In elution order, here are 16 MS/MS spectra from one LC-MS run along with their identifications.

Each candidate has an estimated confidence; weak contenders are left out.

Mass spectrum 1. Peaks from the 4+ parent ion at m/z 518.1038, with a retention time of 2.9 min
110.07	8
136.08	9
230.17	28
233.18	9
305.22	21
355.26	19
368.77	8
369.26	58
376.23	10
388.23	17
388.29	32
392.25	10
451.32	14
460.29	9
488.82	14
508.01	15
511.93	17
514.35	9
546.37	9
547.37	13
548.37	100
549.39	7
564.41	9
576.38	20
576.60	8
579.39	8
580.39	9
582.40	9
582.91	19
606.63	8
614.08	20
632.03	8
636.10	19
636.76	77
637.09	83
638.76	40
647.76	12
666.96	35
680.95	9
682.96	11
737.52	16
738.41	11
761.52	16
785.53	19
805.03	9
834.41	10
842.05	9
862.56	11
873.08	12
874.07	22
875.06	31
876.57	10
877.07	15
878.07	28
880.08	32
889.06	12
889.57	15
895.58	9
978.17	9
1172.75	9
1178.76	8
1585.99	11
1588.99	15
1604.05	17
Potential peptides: {"[TMTpro]-K[TMTpro]PAALK[TMTpro]PK[TMTpro]": "99%"}
Calculated monoisotopic mass: 2068.3879 Da
Backbone bonds with an ion: 5 of 7
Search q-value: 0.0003
Organism: Homo sapiens
Residues the ladder does not order: P2-A3, L5-K6
Labelled peaks: 305.22 is whole tag, 369.26 is b1 2+, 451.32 is y1, 488.82 is b4 2+, 508.01 is b6 3+, 548.37 is y2, 582.91 is y5 2+, 666.96 is y7 2+, 737.52 is b1, 761.52 is b6 2+, 785.53 is internal-PAALK[TMTpro]

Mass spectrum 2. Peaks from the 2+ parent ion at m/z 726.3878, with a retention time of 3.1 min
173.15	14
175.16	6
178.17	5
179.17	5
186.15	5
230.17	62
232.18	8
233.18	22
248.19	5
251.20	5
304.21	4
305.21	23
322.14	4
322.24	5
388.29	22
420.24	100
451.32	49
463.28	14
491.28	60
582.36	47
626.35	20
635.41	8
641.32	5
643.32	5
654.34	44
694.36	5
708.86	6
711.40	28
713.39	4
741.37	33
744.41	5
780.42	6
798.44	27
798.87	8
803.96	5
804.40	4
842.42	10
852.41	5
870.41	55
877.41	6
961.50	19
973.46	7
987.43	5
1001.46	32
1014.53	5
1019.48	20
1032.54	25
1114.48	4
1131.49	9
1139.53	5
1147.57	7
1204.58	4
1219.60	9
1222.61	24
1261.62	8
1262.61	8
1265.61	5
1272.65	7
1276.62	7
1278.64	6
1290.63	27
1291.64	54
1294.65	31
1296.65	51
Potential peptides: {"[TMTpro]-DAYSEMK[TMTpro]": "99%"}
Calculated monoisotopic mass: 1450.7623 Da
Backbone bonds with an ion: 6 of 6
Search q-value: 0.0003
Organism: Homo sapiens
Residues the ladder does not order: none
Labelled peaks: 305.21 is whole tag, 322.14 is internal-AYS, 420.24 is b1, 451.32 is y1, 463.28 is a2, 491.28 is b2, 582.36 is y2, 626.35 is a3, 654.34 is b3, 711.40 is y3, 741.37 is b4, 780.42 is y4-H2O, 798.44 is y4, 852.41 is b5-H2O, 870.41 is b5, 961.50 is y5, 973.46 is a6, 1001.46 is b6, 1014.53 is y6-H2O, 1032.54 is y6

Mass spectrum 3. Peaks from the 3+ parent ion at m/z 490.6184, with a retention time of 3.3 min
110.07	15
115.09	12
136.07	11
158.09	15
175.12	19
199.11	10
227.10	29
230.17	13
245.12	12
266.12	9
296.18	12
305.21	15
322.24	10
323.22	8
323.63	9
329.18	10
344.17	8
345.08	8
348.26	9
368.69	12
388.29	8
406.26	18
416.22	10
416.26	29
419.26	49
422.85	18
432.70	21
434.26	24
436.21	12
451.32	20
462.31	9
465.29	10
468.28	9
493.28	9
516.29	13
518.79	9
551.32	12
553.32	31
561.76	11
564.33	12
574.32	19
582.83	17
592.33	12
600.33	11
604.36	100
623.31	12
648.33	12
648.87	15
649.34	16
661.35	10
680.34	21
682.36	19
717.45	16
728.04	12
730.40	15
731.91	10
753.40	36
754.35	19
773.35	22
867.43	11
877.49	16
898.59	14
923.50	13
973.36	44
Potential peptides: {"[TMTpro]-ELGLAEHQLR": "99%"}
Calculated monoisotopic mass: 1468.8323 Da
Backbone bonds with an ion: 8 of 9
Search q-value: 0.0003
Organism: Homo sapiens
Residues the ladder does not order: Q8-L9
Labelled peaks: 110.07 is imm H, 158.09 is y1-NH3, 175.12 is y1, 305.21 is whole tag, 368.69 is y6-NH3 2+, 406.26 is a1, 416.26 is y3, 434.26 is b1, 518.79 is y9 2+, 553.32 is y4, 582.83 is b8-H2O 2+, 604.36 is b3, 682.36 is y5, 717.45 is b4, 753.40 is y6, 923.50 is y8

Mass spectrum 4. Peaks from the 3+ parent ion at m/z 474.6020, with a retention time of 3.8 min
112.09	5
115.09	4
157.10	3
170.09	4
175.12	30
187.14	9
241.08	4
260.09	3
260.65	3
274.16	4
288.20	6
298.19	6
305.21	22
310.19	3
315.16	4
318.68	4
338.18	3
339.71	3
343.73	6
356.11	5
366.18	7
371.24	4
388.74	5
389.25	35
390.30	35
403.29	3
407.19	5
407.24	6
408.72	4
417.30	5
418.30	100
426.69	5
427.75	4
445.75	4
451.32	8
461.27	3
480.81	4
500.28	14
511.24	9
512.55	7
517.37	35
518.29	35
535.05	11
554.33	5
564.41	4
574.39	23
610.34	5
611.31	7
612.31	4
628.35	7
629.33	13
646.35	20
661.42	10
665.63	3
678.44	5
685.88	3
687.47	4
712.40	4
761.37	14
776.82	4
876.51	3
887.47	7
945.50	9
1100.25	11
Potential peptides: {"[TMTpro]-LVGSDQETLR": "99%"}
Calculated monoisotopic mass: 1420.7846 Da
Backbone bonds with an ion: 9 of 9
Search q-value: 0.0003
Organism: Homo sapiens
Residues the ladder does not order: none
Labelled peaks: 112.09 is imm R-NH3, 175.12 is y1, 260.09 is internal-GSD, 288.20 is y2, 305.21 is whole tag, 315.16 is y5-NH3 2+, 371.24 is y3-H2O, 389.25 is y3, 390.30 is a1, 418.30 is b1, 500.28 is y4-H2O, 517.37 is b2, 518.29 is y4, 574.39 is b3, 628.35 is y5-H2O, 629.33 is y5-NH3, 646.35 is y5, 661.42 is b4, 761.37 is y6, 887.47 is b6-NH3

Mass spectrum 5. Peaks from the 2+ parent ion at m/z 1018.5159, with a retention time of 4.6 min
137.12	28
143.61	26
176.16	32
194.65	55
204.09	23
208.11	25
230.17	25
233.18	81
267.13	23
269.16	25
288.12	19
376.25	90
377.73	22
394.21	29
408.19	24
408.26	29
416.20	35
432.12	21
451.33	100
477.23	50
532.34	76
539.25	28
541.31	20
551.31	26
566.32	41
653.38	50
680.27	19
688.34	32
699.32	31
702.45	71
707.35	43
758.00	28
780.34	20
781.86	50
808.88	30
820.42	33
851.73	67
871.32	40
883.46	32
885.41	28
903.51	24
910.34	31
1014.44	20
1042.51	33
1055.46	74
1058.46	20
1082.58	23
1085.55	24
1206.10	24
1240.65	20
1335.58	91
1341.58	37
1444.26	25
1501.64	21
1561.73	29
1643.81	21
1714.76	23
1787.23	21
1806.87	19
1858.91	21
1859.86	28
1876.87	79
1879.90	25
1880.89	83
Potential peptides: {"[TMTpro]-AVGGIC[Carbamidomethyl]QDYDSDK[TMTpro]": "99%"}
Calculated monoisotopic mass: 2035.0178 Da
Backbone bonds with an ion: 6 of 12
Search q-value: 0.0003
Organism: Homo sapiens
Residues the ladder does not order: G4-I5, C6-D10, S11-D12
Labelled peaks: 376.25 is b1, 451.33 is y1, 532.34 is b3, 653.38 is y3, 702.45 is b5, 1561.73 is y11

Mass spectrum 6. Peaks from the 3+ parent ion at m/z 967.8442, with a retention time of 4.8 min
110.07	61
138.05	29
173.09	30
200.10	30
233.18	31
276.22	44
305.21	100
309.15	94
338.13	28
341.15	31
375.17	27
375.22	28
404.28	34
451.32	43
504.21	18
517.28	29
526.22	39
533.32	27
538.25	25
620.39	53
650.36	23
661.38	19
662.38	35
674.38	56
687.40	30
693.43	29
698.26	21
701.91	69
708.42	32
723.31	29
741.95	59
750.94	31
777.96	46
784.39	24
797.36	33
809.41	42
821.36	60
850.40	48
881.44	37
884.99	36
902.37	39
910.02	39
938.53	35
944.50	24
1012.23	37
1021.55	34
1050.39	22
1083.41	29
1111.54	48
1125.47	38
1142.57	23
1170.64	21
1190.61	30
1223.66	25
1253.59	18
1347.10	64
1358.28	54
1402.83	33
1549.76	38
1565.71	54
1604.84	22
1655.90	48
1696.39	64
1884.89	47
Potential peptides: {"[TMTpro]-VEEK[TMTpro]PPNPMEGM[Oxidation]TEEQK[TMTpro]": "90%"}
Calculated monoisotopic mass: 2900.5081 Da
Backbone bonds with an ion: 7 of 16
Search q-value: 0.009
Organism: Homo sapiens
Residues the ladder does not order: K4-N7, P8-E10, G11-E14, E15-Q16
Labelled peaks: 305.21 is whole tag, 404.28 is b1, 451.32 is y1, 533.32 is b2, 662.38 is b3, 701.91 is b7 2+, 708.42 is y3, 1021.55 is y6-CH4SO, 1142.57 is y7, 1253.59 is y8-H2O, 1402.83 is b7

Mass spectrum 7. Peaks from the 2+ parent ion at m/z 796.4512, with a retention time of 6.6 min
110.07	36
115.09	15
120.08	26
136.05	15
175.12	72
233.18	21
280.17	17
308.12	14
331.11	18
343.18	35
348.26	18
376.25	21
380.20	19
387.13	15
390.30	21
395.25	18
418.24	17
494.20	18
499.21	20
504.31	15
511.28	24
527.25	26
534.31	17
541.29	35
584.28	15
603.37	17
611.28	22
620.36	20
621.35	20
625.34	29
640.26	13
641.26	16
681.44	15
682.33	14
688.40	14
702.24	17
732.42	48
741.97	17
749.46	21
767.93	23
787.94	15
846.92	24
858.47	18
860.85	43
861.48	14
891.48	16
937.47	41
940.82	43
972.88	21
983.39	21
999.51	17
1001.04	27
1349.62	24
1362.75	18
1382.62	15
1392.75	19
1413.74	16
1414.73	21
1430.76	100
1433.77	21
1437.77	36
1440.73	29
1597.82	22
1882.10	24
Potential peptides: {"[TMTpro]-AQVEQELTTLR": "90%"}
Calculated monoisotopic mass: 1590.8902 Da
Backbone bonds with an ion: 5 of 10
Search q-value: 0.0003
Organism: Homo sapiens
Residues the ladder does not order: Q5-L10
Labelled peaks: 175.12 is y1, 348.26 is a1, 376.25 is b1, 504.31 is b2, 603.37 is b3, 732.42 is b4, 787.94 is parent-NH3 2+

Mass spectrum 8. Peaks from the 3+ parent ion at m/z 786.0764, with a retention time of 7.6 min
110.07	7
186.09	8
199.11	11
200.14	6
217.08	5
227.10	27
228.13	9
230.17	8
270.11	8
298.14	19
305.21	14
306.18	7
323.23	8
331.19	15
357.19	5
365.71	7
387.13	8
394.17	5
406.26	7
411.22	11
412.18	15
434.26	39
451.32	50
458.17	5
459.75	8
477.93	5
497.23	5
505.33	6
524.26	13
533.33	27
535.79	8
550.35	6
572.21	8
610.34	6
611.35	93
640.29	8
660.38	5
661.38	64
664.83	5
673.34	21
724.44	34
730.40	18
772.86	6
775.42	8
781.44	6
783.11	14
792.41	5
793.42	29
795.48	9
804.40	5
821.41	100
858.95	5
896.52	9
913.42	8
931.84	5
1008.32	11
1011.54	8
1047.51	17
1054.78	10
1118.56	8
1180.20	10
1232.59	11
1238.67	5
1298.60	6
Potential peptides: {"[TMTpro]-EVQC[Carbamidomethyl]PEANIDTALC[Carbamidomethyl]K[TMTpro]": "99%"}
Calculated monoisotopic mass: 2355.2060 Da
Backbone bonds with an ion: 13 of 14
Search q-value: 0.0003
Organism: Homo sapiens
Residues the ladder does not order: P5-E6
Labelled peaks: 186.09 is internal-AN, 199.11 is internal-PE-CO, 200.14 is internal-VQ-CO, 217.08 is internal-DT, 227.10 is internal-PE, 228.13 is internal-VQ, 298.14 is internal-PEA, 305.21 is whole tag, 306.18 is y2 2+, 387.13 is internal-C[Carbamidomethyl]PE, 406.26 is a1, 412.18 is internal-PEAN, 434.26 is b1, 451.32 is y1, 458.17 is internal-C[Carbamidomethyl]PEA, 505.33 is a2, 533.33 is b2, 611.35 is y2, 640.29 is internal-PEANID, 661.38 is b3, 724.44 is y3, 793.42 is a4, 795.48 is y4, 821.41 is b4, 896.52 is y5, 1011.54 is y6, 1047.51 is b6, 1118.56 is b7, 1232.59 is b8, 1238.67 is y8

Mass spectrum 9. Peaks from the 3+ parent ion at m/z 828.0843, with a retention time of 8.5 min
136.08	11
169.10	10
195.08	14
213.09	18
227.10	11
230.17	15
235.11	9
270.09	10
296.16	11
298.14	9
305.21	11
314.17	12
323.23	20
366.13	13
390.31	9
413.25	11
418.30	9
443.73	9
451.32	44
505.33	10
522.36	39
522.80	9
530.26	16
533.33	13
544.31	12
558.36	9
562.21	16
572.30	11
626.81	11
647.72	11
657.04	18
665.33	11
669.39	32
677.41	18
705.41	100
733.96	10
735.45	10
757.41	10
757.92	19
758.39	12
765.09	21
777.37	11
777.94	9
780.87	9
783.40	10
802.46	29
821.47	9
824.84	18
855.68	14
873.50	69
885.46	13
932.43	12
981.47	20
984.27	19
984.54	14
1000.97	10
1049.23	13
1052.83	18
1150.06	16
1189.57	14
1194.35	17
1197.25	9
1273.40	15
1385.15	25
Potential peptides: {"[TMTpro]-LSAEPAPDFSDYSEM[Oxidation]AK[TMTpro]": "99%"}
Calculated monoisotopic mass: 2481.2231 Da
Backbone bonds with an ion: 9 of 16
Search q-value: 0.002
Organism: Homo sapiens
Residues the ladder does not order: A3-E4, P7-Y12, S13-E14
Labelled peaks: 136.08 is imm Y, 298.14 is internal-AEP, 305.21 is whole tag, 366.13 is internal-SDY, 418.30 is b1, 451.32 is y1, 505.33 is b2, 522.36 is y2, 558.36 is b3-H2O, 562.21 is internal-PDFSD, 669.39 is y3, 677.41 is a4, 705.41 is b4, 802.46 is b5, 821.47 is y5-CH4SO, 873.50 is b6, 885.46 is y5

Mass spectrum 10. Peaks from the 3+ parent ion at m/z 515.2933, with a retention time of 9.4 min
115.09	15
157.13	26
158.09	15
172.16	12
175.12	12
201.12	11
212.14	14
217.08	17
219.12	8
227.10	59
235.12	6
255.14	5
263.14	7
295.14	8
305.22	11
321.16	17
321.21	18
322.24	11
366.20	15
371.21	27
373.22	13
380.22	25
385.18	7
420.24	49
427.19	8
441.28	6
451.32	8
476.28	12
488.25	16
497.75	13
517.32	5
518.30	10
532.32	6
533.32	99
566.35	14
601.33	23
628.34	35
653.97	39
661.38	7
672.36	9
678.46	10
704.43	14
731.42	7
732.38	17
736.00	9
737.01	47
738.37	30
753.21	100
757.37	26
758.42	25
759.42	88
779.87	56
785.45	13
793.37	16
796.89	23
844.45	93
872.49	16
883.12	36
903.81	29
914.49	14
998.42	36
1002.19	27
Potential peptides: {"[TMTpro]-DLPELALDTPR": "99%"}
Calculated monoisotopic mass: 1542.8578 Da
Backbone bonds with an ion: 9 of 10
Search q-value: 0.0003
Organism: Homo sapiens
Residues the ladder does not order: T9-P10
Labelled peaks: 158.09 is y1-NH3, 175.12 is y1, 255.14 is y2-NH3, 373.22 is y3, 420.24 is b1, 488.25 is y4, 533.32 is b2, 601.33 is y5, 672.36 is y6, 731.42 is a4, 759.42 is b4, 785.45 is y7, 872.49 is b5, 914.49 is y8

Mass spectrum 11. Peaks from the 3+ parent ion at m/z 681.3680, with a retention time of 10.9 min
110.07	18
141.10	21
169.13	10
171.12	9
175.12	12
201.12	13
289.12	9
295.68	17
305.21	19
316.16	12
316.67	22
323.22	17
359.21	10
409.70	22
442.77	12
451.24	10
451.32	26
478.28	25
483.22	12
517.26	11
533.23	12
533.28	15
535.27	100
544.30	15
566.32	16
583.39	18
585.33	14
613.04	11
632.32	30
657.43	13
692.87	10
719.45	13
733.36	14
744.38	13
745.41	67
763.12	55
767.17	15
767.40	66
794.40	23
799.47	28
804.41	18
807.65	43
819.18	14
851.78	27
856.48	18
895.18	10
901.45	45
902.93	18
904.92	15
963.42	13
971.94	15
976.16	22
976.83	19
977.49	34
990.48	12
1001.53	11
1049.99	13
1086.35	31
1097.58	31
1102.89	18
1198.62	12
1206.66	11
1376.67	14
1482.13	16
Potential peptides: {"[TMTpro]-DDPLVTPVPAAENPFR": "99%"}
Calculated monoisotopic mass: 2041.0805 Da
Backbone bonds with an ion: 10 of 15
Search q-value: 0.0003
Organism: Homo sapiens
Residues the ladder does not order: D1-D2, P7-V8, A11-E12, N13-F15
Labelled peaks: 175.12 is y1, 305.21 is whole tag, 483.22 is internal-PAAEN, 517.26 is b2-H2O, 533.28 is y4, 535.27 is b2, 632.32 is b3, 733.36 is y6, 745.41 is b4, 804.41 is y7, 901.45 is y8, 1097.58 is y10, 1198.62 is y11

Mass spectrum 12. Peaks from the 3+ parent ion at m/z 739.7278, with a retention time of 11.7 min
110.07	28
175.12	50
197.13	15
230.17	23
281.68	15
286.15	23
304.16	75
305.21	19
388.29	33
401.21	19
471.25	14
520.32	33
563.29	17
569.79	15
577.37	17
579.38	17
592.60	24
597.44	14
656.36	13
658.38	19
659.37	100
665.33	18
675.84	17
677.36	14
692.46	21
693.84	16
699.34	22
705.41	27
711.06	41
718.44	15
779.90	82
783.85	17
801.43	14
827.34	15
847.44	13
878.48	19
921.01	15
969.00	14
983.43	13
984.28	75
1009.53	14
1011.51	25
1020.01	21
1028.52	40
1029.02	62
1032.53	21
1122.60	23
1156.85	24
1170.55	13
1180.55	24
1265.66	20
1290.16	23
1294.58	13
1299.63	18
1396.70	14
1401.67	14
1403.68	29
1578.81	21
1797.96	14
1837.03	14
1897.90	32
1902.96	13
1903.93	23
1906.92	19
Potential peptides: {"[TMTpro]-K[TMTpro]WDEFEDILEER": "90%"}
Calculated monoisotopic mass: 2216.1610 Da
Backbone bonds with an ion: 4 of 11
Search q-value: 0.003
Organism: Homo sapiens
Residues the ladder does not order: K1-W2, D3-D7, I8-E10
Labelled peaks: 175.12 is y1, 286.15 is y2-H2O, 304.16 is y2, 305.21 is whole tag, 659.37 is y5, 779.90 is b7 2+, 1294.58 is y10

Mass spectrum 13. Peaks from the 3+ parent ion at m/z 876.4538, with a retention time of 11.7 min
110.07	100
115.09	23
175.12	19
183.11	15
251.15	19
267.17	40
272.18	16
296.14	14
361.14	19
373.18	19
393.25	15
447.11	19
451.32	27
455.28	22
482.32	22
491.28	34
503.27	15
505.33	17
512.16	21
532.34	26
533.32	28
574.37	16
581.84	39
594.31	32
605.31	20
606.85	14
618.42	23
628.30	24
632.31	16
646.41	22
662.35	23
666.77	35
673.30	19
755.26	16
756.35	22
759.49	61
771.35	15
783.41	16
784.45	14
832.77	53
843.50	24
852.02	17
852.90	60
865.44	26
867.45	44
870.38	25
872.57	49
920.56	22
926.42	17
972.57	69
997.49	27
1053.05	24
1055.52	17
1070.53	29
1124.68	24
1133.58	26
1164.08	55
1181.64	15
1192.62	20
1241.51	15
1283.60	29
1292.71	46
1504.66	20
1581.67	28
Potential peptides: {"[TMTpro]-EVLLLHNNDQDNALEDLMAR": "90%"}
Calculated monoisotopic mass: 2626.3346 Da
Backbone bonds with an ion: 8 of 19
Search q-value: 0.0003
Organism: Homo sapiens
Residues the ladder does not order: E1-V2, N8-E15, D16-A19
Labelled peaks: 110.07 is imm H, 175.12 is y1, 505.33 is b6 2+, 533.32 is b2, 605.31 is y5, 618.42 is a3, 646.41 is b3, 759.49 is b4, 872.57 is b5, 926.42 is y16-NH3 2+, 1504.66 is y13

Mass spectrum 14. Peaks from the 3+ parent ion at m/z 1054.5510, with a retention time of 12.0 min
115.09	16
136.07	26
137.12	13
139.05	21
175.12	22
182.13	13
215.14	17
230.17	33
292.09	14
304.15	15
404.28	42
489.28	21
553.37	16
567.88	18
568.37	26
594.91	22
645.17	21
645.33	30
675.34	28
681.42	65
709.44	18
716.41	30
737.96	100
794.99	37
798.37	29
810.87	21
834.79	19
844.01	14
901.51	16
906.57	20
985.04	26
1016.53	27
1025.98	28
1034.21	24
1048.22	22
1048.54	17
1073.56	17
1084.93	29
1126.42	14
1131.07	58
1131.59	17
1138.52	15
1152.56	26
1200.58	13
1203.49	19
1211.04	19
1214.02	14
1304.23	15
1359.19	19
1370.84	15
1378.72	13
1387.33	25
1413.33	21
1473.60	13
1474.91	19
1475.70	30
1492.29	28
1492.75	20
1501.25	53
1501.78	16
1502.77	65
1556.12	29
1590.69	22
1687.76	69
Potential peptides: {"[TMTpro]-VLGEK[TMTpro]PELPDGGDDDDIIADISNR": "90%"}
Calculated monoisotopic mass: 3160.6385 Da
Backbone bonds with an ion: 11 of 23
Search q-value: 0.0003
Organism: Homo sapiens
Residues the ladder does not order: L2-K5, P6-E7, G11-D15, A19-D20, I21-N23
Labelled peaks: 175.12 is y1, 404.28 is b1, 489.28 is y4, 568.37 is b5 2+, 675.34 is y6, 681.42 is b7 2+, 737.96 is b8 2+, 844.01 is b10 2+, 901.51 is y8, 1016.53 is y9, 1048.54 is parent-H2O 3+, 1073.56 is b15 2+, 1131.07 is b16 2+, 1474.91 is b8, 1590.69 is y15, 1687.76 is y16

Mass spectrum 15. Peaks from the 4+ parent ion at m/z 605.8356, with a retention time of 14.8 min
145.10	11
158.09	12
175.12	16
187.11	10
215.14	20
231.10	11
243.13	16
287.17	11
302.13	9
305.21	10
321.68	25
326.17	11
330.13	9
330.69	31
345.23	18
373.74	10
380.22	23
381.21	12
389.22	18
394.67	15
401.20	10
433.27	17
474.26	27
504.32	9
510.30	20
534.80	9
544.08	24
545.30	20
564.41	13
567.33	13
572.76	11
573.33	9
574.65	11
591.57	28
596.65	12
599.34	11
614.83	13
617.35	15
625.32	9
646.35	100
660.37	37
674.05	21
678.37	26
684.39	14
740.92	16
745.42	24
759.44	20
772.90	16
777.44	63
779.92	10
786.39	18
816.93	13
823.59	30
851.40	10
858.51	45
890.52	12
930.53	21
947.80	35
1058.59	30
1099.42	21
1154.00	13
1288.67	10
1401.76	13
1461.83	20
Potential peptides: {"[TMTpro]-GAASSVLELTEAELVTAEAVR": "99%"}
Calculated monoisotopic mass: 2419.3131 Da
Backbone bonds with an ion: 15 of 20
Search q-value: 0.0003
Organism: Homo sapiens
Residues the ladder does not order: G1-A2, T10-E11, A12-E13, A19-V20
Labelled peaks: 158.09 is y1-NH3, 175.12 is y1, 187.11 is internal-SV, 215.14 is internal-LT, 231.10 is internal-TE, 243.13 is internal-LE, 302.13 is internal-TEA, 305.21 is whole tag, 330.13 is internal-EAE, 345.23 is y3, 401.20 is internal-VTAE, 433.27 is b2, 474.26 is y4, 504.32 is b3, 545.30 is y5, 573.33 is b4-H2O, 646.35 is y6, 660.37 is b5-H2O, 678.37 is b5, 745.42 is y7, 759.44 is b6-H2O, 777.44 is b6, 858.51 is y8, 890.52 is b7, 1058.59 is y10, 1288.67 is y12, 1401.76 is y13

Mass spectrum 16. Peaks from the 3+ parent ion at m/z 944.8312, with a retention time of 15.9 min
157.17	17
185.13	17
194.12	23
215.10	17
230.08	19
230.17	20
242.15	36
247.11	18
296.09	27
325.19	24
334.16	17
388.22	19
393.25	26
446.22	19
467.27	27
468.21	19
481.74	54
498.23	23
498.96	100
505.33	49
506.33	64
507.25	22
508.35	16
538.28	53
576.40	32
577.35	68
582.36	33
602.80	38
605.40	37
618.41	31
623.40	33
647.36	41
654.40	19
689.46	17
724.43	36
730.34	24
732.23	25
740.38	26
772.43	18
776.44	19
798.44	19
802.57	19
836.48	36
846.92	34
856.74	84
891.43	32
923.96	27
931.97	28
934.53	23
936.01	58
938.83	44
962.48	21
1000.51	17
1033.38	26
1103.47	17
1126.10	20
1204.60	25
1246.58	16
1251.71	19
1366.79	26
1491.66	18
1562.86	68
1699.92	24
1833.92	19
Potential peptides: {"[TMTpro]-ENVEDAIELYTEAVDLC[Carbamidomethyl]LK[TMTpro]": "90%"}
Calculated monoisotopic mass: 2831.4760 Da
Backbone bonds with an ion: 6 of 18
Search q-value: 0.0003
Organism: Homo sapiens
Residues the ladder does not order: E1-V3, E4-D5, I7-E8, L9-T11, E12-L16, C17-K19
Labelled peaks: 647.36 is b3, 724.43 is y3, 891.43 is b5, 934.53 is y5-H2O, 936.01 is y13 2+, 938.83 is parent-H2O 3+, 962.48 is b6, 1204.60 is b8, 1251.71 is y8

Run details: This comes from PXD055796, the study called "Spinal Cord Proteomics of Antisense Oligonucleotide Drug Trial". Organism: Homo sapiens. Conditions of this sample: run type: fraction series; material: spinal cord tissue; extract: high-pH reversed-phase peptide fraction; fraction: 62. Protease for the digest: trypsin. Fragmentation by HCD; spectra measured on Orbitrap Astral.